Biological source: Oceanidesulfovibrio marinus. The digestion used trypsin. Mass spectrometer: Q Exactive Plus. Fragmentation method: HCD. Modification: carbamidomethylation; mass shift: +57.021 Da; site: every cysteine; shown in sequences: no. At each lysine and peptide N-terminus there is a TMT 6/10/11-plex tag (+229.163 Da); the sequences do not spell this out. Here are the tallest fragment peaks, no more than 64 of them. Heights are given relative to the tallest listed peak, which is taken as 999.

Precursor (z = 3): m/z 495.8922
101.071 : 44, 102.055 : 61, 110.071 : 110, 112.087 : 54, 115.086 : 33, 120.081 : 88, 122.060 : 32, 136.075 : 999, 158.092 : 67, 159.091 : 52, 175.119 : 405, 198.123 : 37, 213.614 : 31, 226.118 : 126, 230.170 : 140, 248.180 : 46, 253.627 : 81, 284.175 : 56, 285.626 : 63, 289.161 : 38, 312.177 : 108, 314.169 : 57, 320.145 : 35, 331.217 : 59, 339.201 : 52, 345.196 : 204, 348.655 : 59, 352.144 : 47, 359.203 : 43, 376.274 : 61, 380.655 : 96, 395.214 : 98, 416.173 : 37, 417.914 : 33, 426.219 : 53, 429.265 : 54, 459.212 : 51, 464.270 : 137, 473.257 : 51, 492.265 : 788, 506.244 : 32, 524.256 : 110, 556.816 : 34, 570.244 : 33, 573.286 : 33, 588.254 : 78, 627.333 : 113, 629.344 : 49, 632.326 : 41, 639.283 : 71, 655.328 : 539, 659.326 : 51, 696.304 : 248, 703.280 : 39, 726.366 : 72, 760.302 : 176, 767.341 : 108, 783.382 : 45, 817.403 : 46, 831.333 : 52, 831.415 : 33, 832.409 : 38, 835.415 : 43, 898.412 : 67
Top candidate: DFYAGDEM(+15.99)HR 99%
PTMs: oxidation on M8
Calculated monoisotopic mass: 1484.6557 Da
Share of listed intensity explained: 79%
Bond coverage: 9 of 9
Protein match: Cyclophilin-like domain-containing protein (DQK91_16420, A0A6P1ZD12)
Protein positions: 119-128
Fragment assignments: immonium Y 136.075, b2 492.265, b3 655.328, y1 175.119, y6-64 696.304, b1 345.196, y6 760.302, cleaved tag 230.170, a2 464.270, a3 627.333, y4-64 524.256, immonium H 110.071, y2 312.177, y7-64 767.341, y3-64 395.214, y6(2+) 380.655, immonium F 120.081, y4 588.254, b4 726.366, y5-64 639.283, y1-17 158.092, b6 898.412, y4-18(2+) 285.626, immonium E 102.055, y6-64(2+) 348.655, immonium R-17 112.087, y7 831.333, y3 459.212, y5(2+) 352.144, b5 783.382, y5 703.280, y7(2+) 416.173, y5-64(2+) 320.145, y4-18 570.244